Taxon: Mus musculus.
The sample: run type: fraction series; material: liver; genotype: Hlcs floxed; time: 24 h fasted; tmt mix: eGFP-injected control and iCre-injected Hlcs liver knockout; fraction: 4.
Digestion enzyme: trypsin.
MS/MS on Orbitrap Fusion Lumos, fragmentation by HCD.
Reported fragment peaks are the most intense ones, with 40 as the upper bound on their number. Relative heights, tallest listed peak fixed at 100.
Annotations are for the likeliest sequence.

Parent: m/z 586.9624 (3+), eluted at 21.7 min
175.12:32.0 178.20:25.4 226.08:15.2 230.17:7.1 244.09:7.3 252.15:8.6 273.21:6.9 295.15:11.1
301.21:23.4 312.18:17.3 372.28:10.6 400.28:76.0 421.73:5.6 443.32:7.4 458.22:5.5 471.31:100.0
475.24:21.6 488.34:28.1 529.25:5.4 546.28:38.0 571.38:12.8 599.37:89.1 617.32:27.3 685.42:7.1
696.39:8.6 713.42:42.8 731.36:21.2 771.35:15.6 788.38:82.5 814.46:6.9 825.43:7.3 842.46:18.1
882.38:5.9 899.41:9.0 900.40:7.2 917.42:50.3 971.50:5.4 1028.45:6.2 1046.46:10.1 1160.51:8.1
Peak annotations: 175.12 y(1) +R, 312.18 y(2) +H, 475.24 y(3) +Y, 546.28 y(4) +A, 617.32 y(5) +A, 731.36 y(6) +N, 788.38 y(7) +G, 917.42 y(8) +E, 1046.46 y(9) +E, 1160.51 y(10) +N, 301.21 b(1) +(tmt)-A, 400.28 b(2) +V, 471.31 b(3) +A, 599.37 b(4) +Q, 713.42 b(5) +N, 842.46 b(6) +E, 971.50 b(7) +E, 295.15 y(2)-NH3, 458.22 y(3)-NH3, 529.25 y(4)-NH3, 771.35 y(7)-NH3, 899.41 y(8)-H2O, 900.40 y(8)-NH3, 1028.45 y(9)-H2O, 696.39 b(5)-NH3, 825.43 b(6)-NH3, 273.21 a(1), 372.28 a(2), 443.32 a(3), 571.38 a(4), 685.42 a(5), 814.46 a(6), 226.08 int. NE-H2O, 244.09 int. NE, 230.17 cleaved tag
Proposed sequence: (tmt)-AVAQNEEGNAAYHR
How sure: 99%
PTMs: a TMT 6/10/11-plex tag on the N-terminus
Elemental formula: C71[13C]4H116N23[15N]O25
Calculated mass: 1757.8648 Da
Precursor mass error: +0.3 ppm
Protein: Enoyl-CoA hydratase domain-containing protein 2, mitochondrial (Echdc2, Q3TLP5)
Residues: 214-227
Species: Mus musculus